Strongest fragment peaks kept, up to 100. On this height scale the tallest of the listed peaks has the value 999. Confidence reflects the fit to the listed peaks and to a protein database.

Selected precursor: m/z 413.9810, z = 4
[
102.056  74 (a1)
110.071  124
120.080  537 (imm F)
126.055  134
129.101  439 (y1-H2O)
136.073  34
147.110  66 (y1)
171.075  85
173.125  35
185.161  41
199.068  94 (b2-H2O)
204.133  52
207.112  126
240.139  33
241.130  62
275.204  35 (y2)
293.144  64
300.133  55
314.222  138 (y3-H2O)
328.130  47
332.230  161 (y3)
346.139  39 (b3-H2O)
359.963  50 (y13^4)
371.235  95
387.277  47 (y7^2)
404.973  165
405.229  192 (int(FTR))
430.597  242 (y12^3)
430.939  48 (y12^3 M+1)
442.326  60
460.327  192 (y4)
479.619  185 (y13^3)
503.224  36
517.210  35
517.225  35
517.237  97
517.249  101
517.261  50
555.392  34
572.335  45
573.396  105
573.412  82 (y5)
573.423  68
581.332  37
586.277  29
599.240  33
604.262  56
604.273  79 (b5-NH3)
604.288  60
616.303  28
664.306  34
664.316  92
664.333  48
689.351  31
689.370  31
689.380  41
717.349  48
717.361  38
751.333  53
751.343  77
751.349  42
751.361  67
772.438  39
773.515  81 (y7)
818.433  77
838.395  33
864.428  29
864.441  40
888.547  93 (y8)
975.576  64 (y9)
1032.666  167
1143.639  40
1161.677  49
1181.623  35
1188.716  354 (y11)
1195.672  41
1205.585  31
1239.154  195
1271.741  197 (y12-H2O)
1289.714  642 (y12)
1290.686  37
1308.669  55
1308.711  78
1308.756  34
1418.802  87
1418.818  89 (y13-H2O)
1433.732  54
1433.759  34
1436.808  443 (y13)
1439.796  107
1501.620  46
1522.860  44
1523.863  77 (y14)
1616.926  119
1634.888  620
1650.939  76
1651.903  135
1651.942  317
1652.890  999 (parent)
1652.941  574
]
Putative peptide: ESFTRGSDSLIKGKK
Match probability: 99%
Modified residues: none; Elemental formula: C71H121N21O24; Monoisotopic mass: 1651.8893 Da; Explained intensity: 50%; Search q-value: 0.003; Protein match: Prohibitin-2 (PHB2, Q99623); Residues: 285-299; Protein's organism: Homo sapiens; Precursor neutral mass: 1651.895 Da

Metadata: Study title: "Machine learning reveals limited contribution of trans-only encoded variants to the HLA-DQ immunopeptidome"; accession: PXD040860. Sample origin: Homo sapiens. Sample conditions: run type: fraction series; strain: IHW09075; material: HLA-homozygous B lymphoblastoid cells; medium: RPMI with 15% fetal bovine serum and sodium pyruvate; extract: HLA-DQ-bound peptides (SPVL3 antibody affinity eluate); fraction: RP-HPLC fraction 17. The peptides were not produced by a protease digestion step. Acquired on TripleTOF 5600.